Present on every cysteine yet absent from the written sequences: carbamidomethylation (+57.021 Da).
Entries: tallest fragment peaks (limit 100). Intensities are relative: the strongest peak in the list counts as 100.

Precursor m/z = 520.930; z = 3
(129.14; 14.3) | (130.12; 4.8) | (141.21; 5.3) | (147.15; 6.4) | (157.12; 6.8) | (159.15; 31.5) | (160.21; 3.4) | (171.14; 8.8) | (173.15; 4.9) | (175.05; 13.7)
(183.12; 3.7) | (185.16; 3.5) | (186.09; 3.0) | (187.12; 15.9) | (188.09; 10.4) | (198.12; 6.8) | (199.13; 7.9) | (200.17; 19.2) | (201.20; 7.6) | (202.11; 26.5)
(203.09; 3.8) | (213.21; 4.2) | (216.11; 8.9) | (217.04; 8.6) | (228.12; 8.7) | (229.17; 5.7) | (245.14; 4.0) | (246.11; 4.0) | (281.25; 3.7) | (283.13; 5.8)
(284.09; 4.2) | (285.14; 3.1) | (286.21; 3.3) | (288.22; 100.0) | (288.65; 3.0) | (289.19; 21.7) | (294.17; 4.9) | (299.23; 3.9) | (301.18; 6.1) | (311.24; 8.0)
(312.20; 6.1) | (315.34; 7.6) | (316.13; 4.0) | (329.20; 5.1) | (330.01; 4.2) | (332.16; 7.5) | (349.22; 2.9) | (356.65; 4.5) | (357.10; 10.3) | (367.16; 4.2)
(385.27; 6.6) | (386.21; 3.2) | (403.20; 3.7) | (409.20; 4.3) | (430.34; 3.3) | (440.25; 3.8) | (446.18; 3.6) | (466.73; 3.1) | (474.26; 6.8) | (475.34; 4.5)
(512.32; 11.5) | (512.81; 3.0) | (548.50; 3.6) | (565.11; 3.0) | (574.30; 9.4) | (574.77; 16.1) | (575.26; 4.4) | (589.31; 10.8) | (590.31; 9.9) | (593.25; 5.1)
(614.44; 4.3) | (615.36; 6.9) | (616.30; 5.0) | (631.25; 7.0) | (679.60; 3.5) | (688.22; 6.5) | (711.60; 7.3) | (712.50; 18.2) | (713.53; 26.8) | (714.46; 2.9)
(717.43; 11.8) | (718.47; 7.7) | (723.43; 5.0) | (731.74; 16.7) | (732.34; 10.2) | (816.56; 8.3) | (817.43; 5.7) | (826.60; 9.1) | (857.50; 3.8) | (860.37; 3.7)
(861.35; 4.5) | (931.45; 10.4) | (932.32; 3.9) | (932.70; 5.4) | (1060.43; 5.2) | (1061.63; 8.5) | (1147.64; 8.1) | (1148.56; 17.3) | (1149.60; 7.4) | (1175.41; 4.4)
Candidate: VSNLSEDVKDADLR
Chance of being right: 99%
Molecular formula: C64H109N19O26 | Matched intensity: 37% | Cleavages seen: 12 of 13 | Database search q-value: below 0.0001 | Source protein: Eukaryotic translation initiation factor 3 subunit G (AB1Y20_009192, A0AB34K1G2) | Protein positions: 221-234
Peak labels: y1 175.05, y2 288.22, y3 403.20, y3^2 202.11, y4 474.26, y5 589.31, y6 717.43, y7 816.56, y8 931.45, y10 1147.64, y10^2 574.77, y13^2 731.74, b2 187.12, b3 301.18, y1-H2O 157.12, y3-H2O 385.27, b3-H2O 283.13, a2 159.15, y8 13C 932.32

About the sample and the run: Sample from Prymnesium parvum. Sample conditions: strain: 12B1; material: lyophilized cell pellet; extract: tryptic peptides (urea/SDS lysate). The proteins had been digested by trypsin. MS instrument: Orbitrap Fusion | fragmentation: HCD. Fragment tolerance: 0.5 m/z.